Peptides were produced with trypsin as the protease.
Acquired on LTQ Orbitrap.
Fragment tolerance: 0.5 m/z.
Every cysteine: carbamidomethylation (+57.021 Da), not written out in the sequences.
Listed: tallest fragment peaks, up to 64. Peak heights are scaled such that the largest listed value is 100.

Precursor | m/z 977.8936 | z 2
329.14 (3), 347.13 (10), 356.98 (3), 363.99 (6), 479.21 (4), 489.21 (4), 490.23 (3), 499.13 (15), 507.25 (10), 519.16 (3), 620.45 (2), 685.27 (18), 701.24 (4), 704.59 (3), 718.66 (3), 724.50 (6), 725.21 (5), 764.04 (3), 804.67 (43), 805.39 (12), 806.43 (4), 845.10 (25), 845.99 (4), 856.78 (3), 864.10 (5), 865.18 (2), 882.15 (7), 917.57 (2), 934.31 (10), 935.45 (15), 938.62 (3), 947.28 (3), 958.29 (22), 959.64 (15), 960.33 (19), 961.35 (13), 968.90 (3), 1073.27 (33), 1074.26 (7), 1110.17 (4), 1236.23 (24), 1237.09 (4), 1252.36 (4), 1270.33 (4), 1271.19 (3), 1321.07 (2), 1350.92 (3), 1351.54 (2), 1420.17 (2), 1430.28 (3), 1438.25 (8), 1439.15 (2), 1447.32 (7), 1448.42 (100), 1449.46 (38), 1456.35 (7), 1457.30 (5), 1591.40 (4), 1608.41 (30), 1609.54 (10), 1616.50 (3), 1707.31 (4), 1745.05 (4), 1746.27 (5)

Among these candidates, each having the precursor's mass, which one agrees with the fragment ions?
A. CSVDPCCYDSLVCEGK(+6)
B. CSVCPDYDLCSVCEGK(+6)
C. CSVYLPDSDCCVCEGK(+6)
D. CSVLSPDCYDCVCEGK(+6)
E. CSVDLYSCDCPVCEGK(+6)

B, CSVCPDYDLCSVCEGK(+6). The b and y ion matches total 8 for A, 19 for B, 7 for C, 9 for D and 7 for E.

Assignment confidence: firm
Fragment assignments: 499.13 = y(4), 685.27 = y(6), 845.10 = y(7), 958.29 = y(8), 1073.27 = y(9), 1236.23 = y(10), 1351.54 = y(11), 1448.42 = y(12), 1608.41 = y(13), 804.67 = y(13)²⁺, 347.13 = b(3), 507.25 = b(4), 882.15 = b(7), 1110.17 = b(9), 1270.33 = b(10), 1456.35 = b(12), 1616.50 = b(13), 1591.40 = y(13)-NH3, 329.14 = b(3)-H2O, 701.24 = b(6)-H2O, 864.10 = b(7)-H2O, 1252.36 = b(10)-H2O, 1438.25 = b(12)-H2O, 968.90 = precursor-H2O²⁺, 845.99 = y(7) 13C, 865.18 = b(7)-H2O 13C, 1074.26 = y(9) 13C, 1237.09 = y(10) 13C, 1271.19 = b(10) 13C, 1439.15 = b(12)-H2O 13C, 1449.46 = y(12) 13C, 1457.30 = b(12) 13C, 1609.54 = y(13) 13C